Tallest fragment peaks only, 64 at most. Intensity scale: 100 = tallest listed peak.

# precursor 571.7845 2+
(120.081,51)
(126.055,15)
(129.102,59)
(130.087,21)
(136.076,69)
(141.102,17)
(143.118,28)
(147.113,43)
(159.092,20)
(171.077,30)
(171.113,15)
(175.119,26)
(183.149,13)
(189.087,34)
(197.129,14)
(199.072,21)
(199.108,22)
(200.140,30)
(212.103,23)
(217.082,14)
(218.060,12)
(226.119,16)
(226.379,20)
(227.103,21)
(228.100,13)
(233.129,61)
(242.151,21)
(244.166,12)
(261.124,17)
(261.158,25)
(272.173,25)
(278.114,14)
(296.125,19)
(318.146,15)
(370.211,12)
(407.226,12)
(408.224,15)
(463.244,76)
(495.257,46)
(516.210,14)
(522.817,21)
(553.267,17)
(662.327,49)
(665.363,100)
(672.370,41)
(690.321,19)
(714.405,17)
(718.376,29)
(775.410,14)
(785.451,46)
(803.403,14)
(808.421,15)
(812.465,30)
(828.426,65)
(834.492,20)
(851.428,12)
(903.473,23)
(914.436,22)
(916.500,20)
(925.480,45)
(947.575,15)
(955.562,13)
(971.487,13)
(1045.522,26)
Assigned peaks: y1 +K = 147.113; y2 +N = 261.158; y3 +F = 408.224; y4 +S = 495.257; y6 +GL = 665.363; y7 +Y = 828.426; y8 +P = 925.480; y8²⁺ = 463.244; b2 +ES = 217.082; y1-H2O = 129.102; y1-NH3 = 130.087; b2-H2O = 199.072; b3-H2O = 296.125; b5-H2O = 516.210; a2 = 189.087; int. PYG = 318.146; imm. F = 120.081; imm. Y = 136.076
Proposed peptide: ESPYGLSFNK with an M+1 precursor
Confidence: 90%
Calculated mass: 1140.5451 Da | Precursor neutral mass: 1141.554 Da (M+1 peak)

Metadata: Sample source (organism): Homo sapiens. Recorded for this sample: strain: MCF7; material: cells; extract: pan-14-3-3 immunoprecipitation. The protease used was trypsin. Note that the data were acquired on Orbitrap Exploris 480 with HCD fragmentation.